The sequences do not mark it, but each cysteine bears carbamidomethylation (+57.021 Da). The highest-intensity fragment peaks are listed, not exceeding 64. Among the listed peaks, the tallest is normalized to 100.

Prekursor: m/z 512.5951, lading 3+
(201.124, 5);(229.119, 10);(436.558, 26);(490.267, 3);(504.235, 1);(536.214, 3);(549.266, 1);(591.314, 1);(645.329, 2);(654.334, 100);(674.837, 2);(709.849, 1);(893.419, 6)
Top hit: VEPIEN(deam)GLQVGDHK (prob. 50%)
Fragment annotation:
(201.124, 5) [a2];(229.119, 10) [b2];(436.558, 26) [y12(3+)];(490.267, 3) [?];(504.235, 1) [?];(536.214, 3) [?];(549.266, 1) [y10(2+)];(591.314, 1) [?];(645.329, 2) [y12-H2O(2+)];(654.334, 100) [y12(2+)];(674.837, 2) [?];(709.849, 1) [y13-H2O(2+)];(893.419, 6) [?]

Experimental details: The sample is from Staphylococcus aureus. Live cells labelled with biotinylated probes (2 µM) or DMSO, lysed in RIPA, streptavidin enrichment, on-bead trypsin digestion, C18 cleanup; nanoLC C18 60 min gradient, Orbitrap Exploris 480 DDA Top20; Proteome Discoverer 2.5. Sample conditions: strain: USA300 JE2; material: cells; medium: tryptic soy agar with 100 mM MgCl2; time: 24 h growth; extract: streptavidin enrichment of probe-labelled proteins. The digestion used trypsin. Fragmentation was done with CID.